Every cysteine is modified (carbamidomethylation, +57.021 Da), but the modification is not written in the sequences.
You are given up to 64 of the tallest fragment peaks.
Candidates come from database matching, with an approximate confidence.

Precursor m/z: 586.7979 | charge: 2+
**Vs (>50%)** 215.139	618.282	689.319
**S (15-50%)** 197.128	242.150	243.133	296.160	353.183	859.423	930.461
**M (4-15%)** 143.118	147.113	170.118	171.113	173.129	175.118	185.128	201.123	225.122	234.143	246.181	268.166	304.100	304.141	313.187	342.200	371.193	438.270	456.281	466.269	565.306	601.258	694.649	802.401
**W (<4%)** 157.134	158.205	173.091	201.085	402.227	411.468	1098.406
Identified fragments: 175.12 y_1+; 618.28 y_4+; 689.32 y_5+; 802.40 y_6+; 859.42 y_7+; 930.46 y_8+; 243.13 b_2+; 371.19 b_4+; 601.26 y_4-NH3+; 225.12 b_2-H2O+; 296.16 b_3-H2O+; 353.18 b_4-H2O+; 466.27 b_5-H2O+; 215.14 a_2+; 143.12 internal GL-CO; 157.13 internal LA-CO; 171.11 internal GL; 185.13 internal LA; 242.15 internal LAG; 313.19 internal AGLA
Proposed peptide: ELAGLAPCWR
Match probability: 0.99
PTMs: only the fixed ones; Theoretical neutral mass: 1171.5808 Da; Precursor error: +0.4 ppm; Explained intensity: 80%; Backbone bonds with an ion: 6 of 9; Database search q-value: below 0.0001; Organism: Bos taurus; Order not fixed by the main ion series: E1-L2, P7-W9

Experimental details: Biological source: Bos taurus. The proteins were cleaved with trypsin. Tandem mass spectra were obtained on Q Exactive HF by means of HCD fragmentation.